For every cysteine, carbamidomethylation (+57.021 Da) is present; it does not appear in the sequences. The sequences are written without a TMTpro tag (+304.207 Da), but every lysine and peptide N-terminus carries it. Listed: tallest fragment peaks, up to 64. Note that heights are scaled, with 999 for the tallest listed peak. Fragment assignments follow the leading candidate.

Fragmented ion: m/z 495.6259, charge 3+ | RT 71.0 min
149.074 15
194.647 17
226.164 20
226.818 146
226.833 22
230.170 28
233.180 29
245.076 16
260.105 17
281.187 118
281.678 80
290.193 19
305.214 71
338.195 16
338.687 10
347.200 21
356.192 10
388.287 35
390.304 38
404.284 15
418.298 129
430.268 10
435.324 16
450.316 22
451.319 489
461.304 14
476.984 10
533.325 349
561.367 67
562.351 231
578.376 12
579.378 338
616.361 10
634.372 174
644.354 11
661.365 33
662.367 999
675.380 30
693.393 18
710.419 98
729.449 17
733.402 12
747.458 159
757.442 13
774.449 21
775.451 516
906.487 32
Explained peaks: 451.319 (y1 +K), 226.164 (y1++), 579.378 (y2 +Q), 290.193 (y2++), 710.419 (y3 +M), 418.298 (b1 +I), 533.325 (b2 +D), 662.367 (b3 +E), 775.451 (b4 +L), 906.487 (b5 +M), 561.367 (y2-H2O), 562.351 (y2-NH3), 281.678 (y2-NH3++), 693.393 (y3-NH3), 347.200 (y3-NH3++), 644.354 (b3-H2O), 757.442 (b4-H2O), 390.304 (a1), 634.372 (a3), 747.458 (a4), 245.076 (internal-DE), 260.105 (internal-MQ), 305.214 (intact tag)
First choice: IDELMQK
Confidence in the match: 99%
PTMs: only the fixed ones
Formula: C53[13C]14H115N11[15N]4O19S
Calculated monoisotopic mass: 1483.8565 Da
Backbone bonds with an ion: 6 of 6
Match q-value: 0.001
Precursor neutral mass: 1483.856 Da

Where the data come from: The proteins had been digested by trypsin. Mass spectrometer used: Orbitrap Fusion Lumos.